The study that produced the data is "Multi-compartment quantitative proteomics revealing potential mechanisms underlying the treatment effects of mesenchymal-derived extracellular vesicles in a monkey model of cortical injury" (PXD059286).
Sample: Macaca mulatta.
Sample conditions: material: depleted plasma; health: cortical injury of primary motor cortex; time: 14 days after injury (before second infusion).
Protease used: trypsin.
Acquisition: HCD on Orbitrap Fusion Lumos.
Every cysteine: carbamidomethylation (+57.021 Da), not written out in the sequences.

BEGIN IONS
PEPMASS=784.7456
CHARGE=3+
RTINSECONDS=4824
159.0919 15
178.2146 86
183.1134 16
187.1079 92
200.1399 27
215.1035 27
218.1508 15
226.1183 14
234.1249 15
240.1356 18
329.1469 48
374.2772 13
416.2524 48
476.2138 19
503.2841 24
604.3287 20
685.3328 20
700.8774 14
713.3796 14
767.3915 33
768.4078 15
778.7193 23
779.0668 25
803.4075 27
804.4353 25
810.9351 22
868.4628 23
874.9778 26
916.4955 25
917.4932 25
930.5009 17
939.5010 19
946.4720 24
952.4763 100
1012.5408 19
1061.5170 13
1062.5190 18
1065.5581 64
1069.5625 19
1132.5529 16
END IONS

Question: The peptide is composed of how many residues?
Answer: The peptide has 21 residues.

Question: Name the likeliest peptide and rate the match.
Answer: N(+0.98)VNFQKAINEKLGQYTSPTAK
Chance of being right: 0.98

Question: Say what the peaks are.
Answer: y9+ = 952.4763, a2+ = 187.1079, y10+ = 1065.5581, y4+ = 416.2524, b3+ = 329.1469, y7+ = 767.3915, b7+ = 803.4075, b2+ = 215.1035, y2-H2O+ = 200.1399, y16++ = 874.9778, precursor-NH3+++ = 779.0668, b8+ 13C = 917.4932, b8+ = 916.4955, y5+ = 503.2841, y15++ = 810.9351, y6+ = 604.3287, y19++ = 1069.5625, y18++ = 1012.5408, b4+ = 476.2138, y17-NH3++ = 930.5009, y2+ = 218.1508, y19+++ = 713.3796, b12++ = 700.8774